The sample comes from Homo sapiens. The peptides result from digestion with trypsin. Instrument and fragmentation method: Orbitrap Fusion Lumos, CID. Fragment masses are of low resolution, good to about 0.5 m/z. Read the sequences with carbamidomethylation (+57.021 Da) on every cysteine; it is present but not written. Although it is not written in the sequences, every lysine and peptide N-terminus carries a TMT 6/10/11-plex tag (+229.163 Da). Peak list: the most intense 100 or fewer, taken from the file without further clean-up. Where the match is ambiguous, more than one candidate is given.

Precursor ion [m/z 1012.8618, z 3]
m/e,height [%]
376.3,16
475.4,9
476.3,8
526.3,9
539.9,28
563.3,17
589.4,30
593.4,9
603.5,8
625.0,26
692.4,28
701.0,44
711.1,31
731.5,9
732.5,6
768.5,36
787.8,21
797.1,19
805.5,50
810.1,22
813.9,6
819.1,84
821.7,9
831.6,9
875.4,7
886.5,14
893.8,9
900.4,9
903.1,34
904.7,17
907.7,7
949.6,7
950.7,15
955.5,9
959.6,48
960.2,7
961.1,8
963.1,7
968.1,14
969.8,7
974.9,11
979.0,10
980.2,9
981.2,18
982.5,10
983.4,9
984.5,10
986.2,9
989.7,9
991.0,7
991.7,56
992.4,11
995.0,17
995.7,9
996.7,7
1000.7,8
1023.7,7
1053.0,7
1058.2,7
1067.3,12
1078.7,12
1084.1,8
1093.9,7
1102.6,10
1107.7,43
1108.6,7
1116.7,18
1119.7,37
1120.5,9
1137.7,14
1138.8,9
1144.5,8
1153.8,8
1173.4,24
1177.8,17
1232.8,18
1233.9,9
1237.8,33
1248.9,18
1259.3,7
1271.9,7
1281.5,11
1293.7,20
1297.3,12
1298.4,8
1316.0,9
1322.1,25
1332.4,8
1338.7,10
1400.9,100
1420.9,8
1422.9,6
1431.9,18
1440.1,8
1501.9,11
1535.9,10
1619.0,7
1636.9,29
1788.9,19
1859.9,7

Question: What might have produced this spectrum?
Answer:
1) LLHVEQEVAGDDTPALQSVLESDSVR, almost certain, 99%

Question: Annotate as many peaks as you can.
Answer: 476.3: y4 | 563.3: y5 | 692.4: y6 | 805.5: y7 | 904.7: y8 | 991.7: y9 | 1119.7: y10 | 1232.8: y11 | 1400.9: y13 | 701.0: y13(2+) | 1501.9: y14 | 1788.9: y17 | 1859.9: y18 | 593.4: b3 | 821.7: b5 | 949.6: b6 | 475.4: b6(2+) | 1078.7: b7 | 539.9: b7(2+) | 1177.8: b8 | 589.4: b8(2+) | 1248.9: b9 | 625.0: b9(2+) | 1420.9: b11 | 711.1: b11(2+) | 1535.9: b12 | 768.5: b12(2+) | 1636.9: b13 | 819.1: b13(2+) | 903.1: b15(2+) | 959.6: b16(2+) | 1023.7: b17(2+) | 1067.3: b18(2+) | 1116.7: b19(2+) | 1237.8: b21(2+) | 1281.5: b22(2+) | 1431.9: b25(2+) | 1619.0: b13-18 | 810.1: b13-18(2+) | 950.7: b16-18(2+) | 1058.2: b18-18(2+) | 1107.7: b19-18(2+) | 1422.9: b25-18(2+) | 1173.4: b20(2+) or y22(2+) | 1338.7: b23(2+) or y25-18(2+) | 1120.5: y10 isotope | 1233.9: y11 isotope

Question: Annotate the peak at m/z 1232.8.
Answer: m/z 1232.8 is assigned as y11, that is, the last 11 residues (LQSVLESDSVR), charge 1+.

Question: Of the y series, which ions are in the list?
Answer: y4, y5, y6, y7, y8, y9, y10, y11, y13, y14, y17 and y18.

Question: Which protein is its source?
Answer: ATP-binding cassette sub-family F member 3 (ABCF3, Q9NUQ8), residues 236 to 261.